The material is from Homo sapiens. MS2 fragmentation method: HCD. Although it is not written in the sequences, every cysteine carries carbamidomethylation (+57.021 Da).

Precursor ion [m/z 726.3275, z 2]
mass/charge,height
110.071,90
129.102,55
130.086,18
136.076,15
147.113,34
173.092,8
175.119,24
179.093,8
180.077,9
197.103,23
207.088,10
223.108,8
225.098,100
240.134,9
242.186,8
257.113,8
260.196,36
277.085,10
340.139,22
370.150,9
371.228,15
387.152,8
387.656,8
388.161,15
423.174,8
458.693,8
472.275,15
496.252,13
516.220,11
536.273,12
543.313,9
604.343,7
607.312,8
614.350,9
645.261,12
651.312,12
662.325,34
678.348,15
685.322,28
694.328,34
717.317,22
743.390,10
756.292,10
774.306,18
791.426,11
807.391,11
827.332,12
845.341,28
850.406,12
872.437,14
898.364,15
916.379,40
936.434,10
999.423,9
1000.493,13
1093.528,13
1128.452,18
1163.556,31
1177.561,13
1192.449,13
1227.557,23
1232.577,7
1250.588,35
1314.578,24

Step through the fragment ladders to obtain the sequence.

Precursor m/z 726.3275 at 2+ works out to 1450.640 Da neutral mass.

y series, read from the C-terminus, starting from water plus a proton (19.018):
y1 147.113: +128.095 = K
y2 260.196: +113.083 = L/I
y4 536.273: +276.077 = a gap (could be E + M(+15.99), in either order)
y5 607.312: +71.039 = A
y6 678.348: +71.036 = A
y7 807.391: +129.043 = E
y8 936.434: +129.043 = E
y10 1227.557: +291.123 = a gap (could be Q + Y, in either order)
y11 1314.578: +87.021 = S
Last y ion to whole peptide (MH+): 137.07 = H

b ions, from the N-terminus, starting at a proton (1.007):
b2 225.098: +224.091 = a gap (could be H + S, in either order)
b3 388.161: +163.063 = Y
b4 516.220: +128.059 = Q
b5 645.261: +129.041 = E
b6 774.306: +129.045 = E
b7 845.341: +71.035 = A
b8 916.379: +71.038 = A
b10 1192.449: +276.070 = a gap (could be E + M(+15.99), in either order)
Subtracting water and the last b ion from MH+: 241.19 = a gap (could be K + L/I, in either order)

From these steps alone: HSYQEEAA[gap 276.070]LK. L = Leu or Ile.

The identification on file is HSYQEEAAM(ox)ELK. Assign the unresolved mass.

- M(ox)E: calculated 276.078, observed 276.070
Its calculated mass is 1450.640 Da, and the precursor gives 1450.640.

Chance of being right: 0.99
Fragment ions: immonium H = 110.071, y1-H2O = 129.102, y1-NH3 = 130.086, immonium Y = 136.076, y1 = 147.113, a2 = 197.103, b2-H2O = 207.088, b2 = 225.098, y2-H2O = 242.186, y2 = 260.196, int(M(ox)E) = 277.085, b3-H2O = 370.150, y3-H2O = 371.228, int(QEE) = 387.152, b6++ = 387.656, b3 = 388.161, b7++ = 423.174, b8++ = 458.693, y4-CH4SO = 472.275, b4 = 516.220, y4 = 536.273, y5-CH4SO = 543.313, y5 = 607.312, y6-CH4SO = 614.350, b5 = 645.261, y6 = 678.348, parent-CH4SO++ = 694.328, parent-H2O++ = 717.317, y7-CH4SO = 743.390, b6-H2O = 756.292, b6 = 774.306, y7 = 807.391, b7-H2O = 827.332, b7 = 845.341, y8-CH4SO = 872.437, b8-H2O = 898.364, b8 = 916.379, y8 = 936.434, y9-CH4SO = 1000.493, b10-CH4SO = 1128.452, y10-CH4SO = 1163.556, b10 = 1192.449, y10 = 1227.557, y11-CH4SO = 1250.588, y11 = 1314.578